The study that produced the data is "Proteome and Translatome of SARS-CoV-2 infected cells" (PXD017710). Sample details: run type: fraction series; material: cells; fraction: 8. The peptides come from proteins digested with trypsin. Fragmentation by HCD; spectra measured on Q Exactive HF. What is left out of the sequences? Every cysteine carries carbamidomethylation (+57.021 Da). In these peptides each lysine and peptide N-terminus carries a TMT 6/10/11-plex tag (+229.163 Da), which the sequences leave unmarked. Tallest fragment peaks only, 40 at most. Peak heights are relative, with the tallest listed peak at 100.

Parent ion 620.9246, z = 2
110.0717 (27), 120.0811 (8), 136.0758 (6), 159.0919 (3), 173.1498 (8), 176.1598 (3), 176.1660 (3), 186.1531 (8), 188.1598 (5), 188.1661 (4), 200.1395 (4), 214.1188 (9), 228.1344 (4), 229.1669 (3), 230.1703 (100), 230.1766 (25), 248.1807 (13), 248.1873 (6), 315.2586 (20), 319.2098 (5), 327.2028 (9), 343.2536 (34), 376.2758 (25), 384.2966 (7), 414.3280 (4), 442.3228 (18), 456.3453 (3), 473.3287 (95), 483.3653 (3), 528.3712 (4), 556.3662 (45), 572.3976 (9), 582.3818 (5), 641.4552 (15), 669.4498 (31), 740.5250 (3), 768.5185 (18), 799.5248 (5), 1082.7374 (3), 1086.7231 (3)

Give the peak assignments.
200.1395 (internal NI-CO), 214.1188 (internal VN), 228.1344 (internal NI), 230.1703 (tag ion), 315.2586 (a1), 327.2028 (internal VNI), 343.2536 (b1), 376.2758 (y1), 414.3280 (a2), 442.3228 (b2), 473.3287 (y2), 528.3712 (a3), 556.3662 (b3), 572.3976 (y3), 641.4552 (a4), 669.4498 (b4), 740.5250 (a5), 768.5185 (b5), 799.5248 (y5)

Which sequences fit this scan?
LVNIVPK
Conf.: near certain
Could also be: none

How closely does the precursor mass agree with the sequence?
+2.1 ppm, based on a calculated m/z of 620.9233.

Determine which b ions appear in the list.
b1, b2, b3, b4 and b5.

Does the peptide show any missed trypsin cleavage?
Missed sites: 0.

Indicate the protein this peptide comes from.
Periphilin-1 (PPHLN1, Q8NEY8), residues 30 to 36.